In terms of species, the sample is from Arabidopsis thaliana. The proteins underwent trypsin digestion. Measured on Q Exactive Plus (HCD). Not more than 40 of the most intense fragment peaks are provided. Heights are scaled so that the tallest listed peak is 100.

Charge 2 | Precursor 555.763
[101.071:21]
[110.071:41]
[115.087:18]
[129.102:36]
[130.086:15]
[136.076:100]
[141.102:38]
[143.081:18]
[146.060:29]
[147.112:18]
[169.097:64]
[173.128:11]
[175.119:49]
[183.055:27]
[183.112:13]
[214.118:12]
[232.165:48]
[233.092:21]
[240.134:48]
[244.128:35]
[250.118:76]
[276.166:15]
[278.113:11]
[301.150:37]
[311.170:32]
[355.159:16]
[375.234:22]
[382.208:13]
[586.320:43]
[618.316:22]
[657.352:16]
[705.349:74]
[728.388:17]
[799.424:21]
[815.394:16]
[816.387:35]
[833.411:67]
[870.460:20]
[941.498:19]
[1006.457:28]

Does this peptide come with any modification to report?
No, none.

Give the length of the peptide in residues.
9 residues long.

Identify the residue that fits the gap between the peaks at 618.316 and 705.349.
Gap 87.033: serine (S), residue mass 87.032.

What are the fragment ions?
175.119 -> y1 | 276.166 -> y2 | 375.234 -> y3 | 618.316 -> y5 | 705.349 -> y6 | 833.411 -> y7 | 278.113 -> b2 | 244.128 -> y4-17(2+) | 301.150 -> y5-17(2+) | 815.394 -> y7-18 | 816.387 -> y7-17 | 250.118 -> a2 | 101.071 -> Imm-Q | 136.076 -> Imm-Y

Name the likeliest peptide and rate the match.
NYQSNEVTR
How sure: 0.99
Could also be: none close

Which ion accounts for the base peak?
The peak at m/z 136.076 is Imm-Y: the immonium ion of tyrosine.